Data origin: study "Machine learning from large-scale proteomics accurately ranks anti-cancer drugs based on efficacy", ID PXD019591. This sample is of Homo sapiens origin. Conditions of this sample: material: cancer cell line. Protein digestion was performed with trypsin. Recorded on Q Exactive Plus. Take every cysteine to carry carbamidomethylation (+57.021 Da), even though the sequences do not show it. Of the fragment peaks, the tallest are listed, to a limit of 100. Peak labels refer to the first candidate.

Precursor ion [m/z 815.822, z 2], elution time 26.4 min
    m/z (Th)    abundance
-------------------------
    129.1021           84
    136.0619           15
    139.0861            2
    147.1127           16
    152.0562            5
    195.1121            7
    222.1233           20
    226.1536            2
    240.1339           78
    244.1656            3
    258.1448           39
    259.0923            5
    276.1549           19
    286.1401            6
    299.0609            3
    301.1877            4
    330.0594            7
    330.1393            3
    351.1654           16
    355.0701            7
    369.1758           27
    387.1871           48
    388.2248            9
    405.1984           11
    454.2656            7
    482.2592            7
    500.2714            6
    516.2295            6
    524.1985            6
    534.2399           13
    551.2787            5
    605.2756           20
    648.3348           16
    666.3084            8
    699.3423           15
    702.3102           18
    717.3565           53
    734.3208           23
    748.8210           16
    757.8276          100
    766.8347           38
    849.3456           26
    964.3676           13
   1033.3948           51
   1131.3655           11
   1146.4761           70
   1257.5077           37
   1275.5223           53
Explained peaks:
| m/z | ion |
|---|---|
| 147.11 | y1 +K |
| 276.15 | y2 +E |
| 405.20 | y3 +E |
| 534.24 | y4 +E |
| 605.28 | y5 +A |
| 734.32 | y6 +E |
| 849.35 | y7 +D |
| 964.37 | y8 +D |
| 1131.37 | y9 +S(ph) |
| 258.14 | b2 +EK |
| 387.19 | b3 +E |
| 500.27 | b4 +I |
| 129.10 | y1-H2O |
| 516.23 | y4-H2O |
| 1033.39 | y9-H3PO4 |
| 1146.48 | y10-H3PO4 |
| 1275.52 | y11-H3PO4 |
| 702.31 | y12-H3PO4^2 |
| 240.13 | b2-H2O |
| 369.18 | b3-H2O |
| 482.26 | b4-H2O |
| 1257.51 | b11-H3PO4 |
| 766.83 | p-H3PO4^2 |
| 259.09 | EE internal |
First choice: EKEIS(ph)DDEAEEEK
Certainty: very strong
PTMs: phosphorylation on S5
Chemical formula: C62H100N15O34P
Monoisotopic mass: 1629.6295 Da
Share of listed intensity explained: 68%
Protein: Heat shock protein HSP 90-beta (HSP90AB1, P08238)
Neutral mass: 1629.629 Da
Order not shown by the fragments: E1-K2